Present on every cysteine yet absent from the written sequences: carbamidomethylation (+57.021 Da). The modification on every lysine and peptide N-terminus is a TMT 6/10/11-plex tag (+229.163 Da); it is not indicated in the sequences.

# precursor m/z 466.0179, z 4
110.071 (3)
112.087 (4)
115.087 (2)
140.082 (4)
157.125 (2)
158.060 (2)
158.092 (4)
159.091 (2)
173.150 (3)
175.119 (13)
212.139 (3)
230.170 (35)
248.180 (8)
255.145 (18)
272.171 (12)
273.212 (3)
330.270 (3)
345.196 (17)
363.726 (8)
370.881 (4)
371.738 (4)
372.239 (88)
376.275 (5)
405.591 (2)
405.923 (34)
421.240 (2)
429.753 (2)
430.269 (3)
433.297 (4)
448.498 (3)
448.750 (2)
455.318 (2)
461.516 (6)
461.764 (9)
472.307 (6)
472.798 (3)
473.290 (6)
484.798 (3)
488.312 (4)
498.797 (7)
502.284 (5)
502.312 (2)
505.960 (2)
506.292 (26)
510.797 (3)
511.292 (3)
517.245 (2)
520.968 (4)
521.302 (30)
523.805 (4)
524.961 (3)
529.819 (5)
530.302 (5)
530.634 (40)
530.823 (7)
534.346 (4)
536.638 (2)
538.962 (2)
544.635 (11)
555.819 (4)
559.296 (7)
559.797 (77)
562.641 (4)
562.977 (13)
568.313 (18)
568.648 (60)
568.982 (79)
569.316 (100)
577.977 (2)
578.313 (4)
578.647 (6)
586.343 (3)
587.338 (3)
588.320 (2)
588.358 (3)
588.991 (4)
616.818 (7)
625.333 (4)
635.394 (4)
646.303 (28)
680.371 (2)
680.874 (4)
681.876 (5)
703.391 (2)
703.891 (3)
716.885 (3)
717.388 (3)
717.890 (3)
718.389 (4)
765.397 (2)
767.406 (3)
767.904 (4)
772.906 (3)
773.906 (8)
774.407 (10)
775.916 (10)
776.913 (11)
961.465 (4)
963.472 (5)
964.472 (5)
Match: DWDKDNKPR (prob. 0.99)
Molecular formula: C74[13C]12H136N19[15N]3O23
Calculated mass: 1860.0462 Da
Precursor mass error: -2.0 ppm
Share of listed intensity explained: 43%
Protein match: NADH dehydrogenase [ubiquinone] flavoprotein 1, mitochondrial (CTHT_0040970, G0SA46)
Taxon: Chaetomium thermophilum
Observed mass: 1860.042 Da
Assignments: 112.087 R-NH3 immonium, 158.092 y1-NH3+, 159.091 W immonium, 175.119 y1+, 230.170 intact tag, 255.145 y2-NH3+, 272.171 y2+, 345.196 b1+, 363.726 y4-NH3++, 372.239 y4++, 405.923 y6+++, 421.240 y5-NH3++, 429.753 y5++, 461.516 prec-H2O++++, 461.764 prec-NH3++++, 502.284 b4++, 506.292 y8+++, 530.634 b7+++, 559.797 b5++, 587.338 KDN internal, 588.320 DKD internal, 616.818 b6++, 646.303 b3+

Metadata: The sample is from Thermochaetoides thermophila. Experimental condition: strain: CGMCC 3.17990; material: mycelium; medium: CCM medium; time: 3 days growth; temperature: 30, 50 and 55 °C mixed in one TMT set; fraction: 3. Proteolysis: trypsin. Instrument: Q Exactive Plus; fragmentation: HCD.